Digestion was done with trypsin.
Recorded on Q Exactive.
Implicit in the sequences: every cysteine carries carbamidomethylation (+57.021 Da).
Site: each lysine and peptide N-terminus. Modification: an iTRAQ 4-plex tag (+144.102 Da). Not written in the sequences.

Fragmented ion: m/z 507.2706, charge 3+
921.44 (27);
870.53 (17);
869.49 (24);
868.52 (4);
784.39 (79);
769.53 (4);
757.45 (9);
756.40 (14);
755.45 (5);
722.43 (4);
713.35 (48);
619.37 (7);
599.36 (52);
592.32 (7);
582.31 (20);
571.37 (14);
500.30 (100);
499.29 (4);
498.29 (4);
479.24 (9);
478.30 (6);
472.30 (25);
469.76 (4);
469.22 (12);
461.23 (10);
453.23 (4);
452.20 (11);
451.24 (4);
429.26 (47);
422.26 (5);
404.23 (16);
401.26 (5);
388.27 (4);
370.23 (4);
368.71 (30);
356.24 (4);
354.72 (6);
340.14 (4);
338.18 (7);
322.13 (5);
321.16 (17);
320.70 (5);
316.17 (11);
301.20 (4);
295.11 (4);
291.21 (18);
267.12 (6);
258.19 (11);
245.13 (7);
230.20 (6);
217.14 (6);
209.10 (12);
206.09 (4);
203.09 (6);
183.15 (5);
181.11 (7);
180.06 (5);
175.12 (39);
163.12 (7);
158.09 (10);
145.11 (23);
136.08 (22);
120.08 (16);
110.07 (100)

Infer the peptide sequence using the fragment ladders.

The precursor has m/z 507.2706 and charge 3+, which gives a neutral mass of 1518.790 Da.

y series, C-terminal residue first, counted from water plus a proton (19.018):
y1 175.12: +156.10 = R
y2 338.18: +163.06 = Y
y3 469.22: +131.04 = M
y4 582.31: +113.09 = L/I
y5 713.35: +131.04 = M
y6 784.39: +71.04 = A
y7 921.44: +137.05 = H
Last y ion to whole peptide (MH+): 598.36 = unidentified residues

In the b series, reading runs from the N-terminus and begins at a proton (1.007):
b1 258.19: +257.18 = L/I with the terminal +144.10
b3 429.26: +171.07 = possibly G + N
b4 500.30: +71.04 = A
b5 599.36: +99.06 = V

The steps fix L[171.07 Da]AVHAMLMYR, where a mass stands for residues that they leave open. Mass does not tell L from I, so L stands for either.

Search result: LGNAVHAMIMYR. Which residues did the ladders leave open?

- GN: calculated 171.064, observed 171.07
Total: 1518.792 Da calculated, 1518.790 Da from the precursor.

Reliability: 99%
Assignments: 110.07: imm H, 136.08: imm Y, 145.11: cleaved tag, 158.09: y(1)-17, 175.12: y(1), 181.11: int(HA-28), 203.09: int(AM), 209.10: int(HA), 217.14: int(MI-28), 230.20: a(1), 245.13: int(MI), 258.19: b(1), 267.12: int(MY-28), 295.11: int(MY), 316.17: int(AMI), 321.16: y(2)-17, 338.18: y(2), 340.14: int(HAM), 368.71: b(6)^2, 401.26: a(3), 404.23: b(7)^2, 429.26: b(3), 452.20: y(3)-17, 453.23: int(HAMI), 461.23: y(7)^2, 469.22: y(3), 469.76: b(8)^2, 472.30: a(4), 500.30: b(4), 571.37: a(5), 582.31: y(4), 599.36: b(5), 713.35: y(5), 784.39: y(6), 921.44: y(7)